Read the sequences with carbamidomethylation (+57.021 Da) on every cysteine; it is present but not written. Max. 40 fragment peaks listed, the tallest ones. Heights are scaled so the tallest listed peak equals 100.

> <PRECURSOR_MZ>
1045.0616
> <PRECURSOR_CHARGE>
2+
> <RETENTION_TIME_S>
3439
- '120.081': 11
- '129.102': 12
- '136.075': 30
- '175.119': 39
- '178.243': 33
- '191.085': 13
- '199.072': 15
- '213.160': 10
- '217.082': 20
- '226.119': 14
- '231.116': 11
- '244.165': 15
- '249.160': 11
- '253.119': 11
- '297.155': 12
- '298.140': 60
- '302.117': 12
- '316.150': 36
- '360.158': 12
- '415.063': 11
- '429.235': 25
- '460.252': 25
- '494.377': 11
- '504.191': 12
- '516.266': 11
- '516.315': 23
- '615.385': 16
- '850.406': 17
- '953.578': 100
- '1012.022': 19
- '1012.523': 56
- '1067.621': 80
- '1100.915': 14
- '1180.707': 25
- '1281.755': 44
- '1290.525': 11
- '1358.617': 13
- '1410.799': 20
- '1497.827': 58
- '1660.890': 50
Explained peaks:
953.58	y8
1067.62	y9
298.14	b3-H2O
1497.83	y13
1660.89	y14
1281.76	y11
175.12	y1
316.15	b3
136.08	imm. Y
1180.71	y10
429.24	b4
516.32	y4
217.08	b2
1410.80	y12
615.39	y5
199.07	b2-H2O
226.12	int(PQ)
213.16	int(VL)
Proposed peptide: N[Deamidated]TVLYSETINPQIVEVLR, 98%
Formula: C93H153N23O31 | Precursor mass error: -0.8 ppm | Intensity explained: 65% | Bond coverage: 12 of 17 | From protein: Probable glycine dehydrogenase (decarboxylating) subunit 1 (gcvPA, A0A2D3N8A3) | Neutral mass: 2088.109 Da | Order not fixed by the main ion series: N1-T2, P11-I13, E15-L17

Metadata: Taxonomy: Prevotella intermedia ATCC 25611 = DSM 20706. Sample conditions: strain: ATCC 25611; medium: brain-heart infusion and tryptic soy broth with hemin, vitamin K and cysteine; time: 24 h growth. The protease used was trypsin. Instrument: Orbitrap Fusion Lumos.